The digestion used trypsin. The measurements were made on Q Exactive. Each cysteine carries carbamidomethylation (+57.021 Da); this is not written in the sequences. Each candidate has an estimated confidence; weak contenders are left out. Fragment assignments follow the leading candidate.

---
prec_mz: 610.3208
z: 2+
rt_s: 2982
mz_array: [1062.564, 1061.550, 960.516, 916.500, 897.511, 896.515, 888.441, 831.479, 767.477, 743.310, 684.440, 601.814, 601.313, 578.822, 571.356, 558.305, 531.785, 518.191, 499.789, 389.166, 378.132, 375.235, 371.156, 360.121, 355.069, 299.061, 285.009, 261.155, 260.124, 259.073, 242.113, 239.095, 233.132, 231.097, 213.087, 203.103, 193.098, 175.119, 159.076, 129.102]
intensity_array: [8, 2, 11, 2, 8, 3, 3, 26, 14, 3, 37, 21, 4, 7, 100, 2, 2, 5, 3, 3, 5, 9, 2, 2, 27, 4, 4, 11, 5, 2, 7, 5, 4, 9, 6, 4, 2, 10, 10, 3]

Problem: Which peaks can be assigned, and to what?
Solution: 571.356 -> y5, 684.440 -> y6, 831.479 -> y7, 601.814 -> precursor-NH3²⁺, 767.477 -> y7-CH4SO, 960.516 -> y8, 159.076 -> b2, 175.119 -> y1, 375.235 -> y3, 231.097 -> int. TE, 242.113 -> b3-H2O, 213.087 -> int. TE-H2O, 518.191 -> b5-H2O, 260.124 -> b3, 378.132 -> int. TEM[Oxidation], 601.313 -> precursor-H2O²⁺, 203.103 -> int. TE-CO, 896.515 -> y8-CH4SO, 389.166 -> b4, 360.121 -> int. TEM[Oxidation]-H2O, 371.156 -> b4-H2O

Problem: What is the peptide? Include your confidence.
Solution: SATEM[Oxidation]LPVTVR
Chance of being right: 99%